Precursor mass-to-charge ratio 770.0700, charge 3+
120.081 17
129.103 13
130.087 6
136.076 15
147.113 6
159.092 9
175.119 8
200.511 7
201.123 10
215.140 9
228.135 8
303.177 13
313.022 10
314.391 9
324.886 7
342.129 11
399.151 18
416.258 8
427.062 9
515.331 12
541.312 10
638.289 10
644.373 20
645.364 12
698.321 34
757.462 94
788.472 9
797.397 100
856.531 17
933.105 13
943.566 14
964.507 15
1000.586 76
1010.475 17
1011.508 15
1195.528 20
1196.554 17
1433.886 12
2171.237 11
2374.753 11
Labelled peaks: y1 +R = 175.12 | y2 +Q = 303.18 | y3 +L = 416.26 | y4 +V = 515.33 | y5 +E = 644.37 | y6 +I = 757.46 | y7 +V = 856.53 | y8 +S = 943.57 | y9 +G = 1000.59 | b6 = 698.32 | b7 +V = 797.40 | b11 = 1195.53 | int(GIG) = 228.14 | int(PED) = 342.13 | int(PEDG) = 399.15 | Imm-F = 120.08
Putative IDs:
* NFDHALVPEDGIGSVIEVLQR, high, 99%
Elemental formula: C102H162N28O33 | Calculated monoisotopic mass: 2307.1859 Da | Intensity explained: 64% | Backbone bonds with an ion: 12 of 20 | Source protein: Cytosolic arginine sensor for mTORC1 subunit 1 (CASTOR1, Q8WTX7) | Precursor neutral mass: 2307.188 Da | Order not shown by the fragments: N1-L6, P8-G11

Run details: The analysed material came from Homo sapiens. Method used for fragmentation: HCD.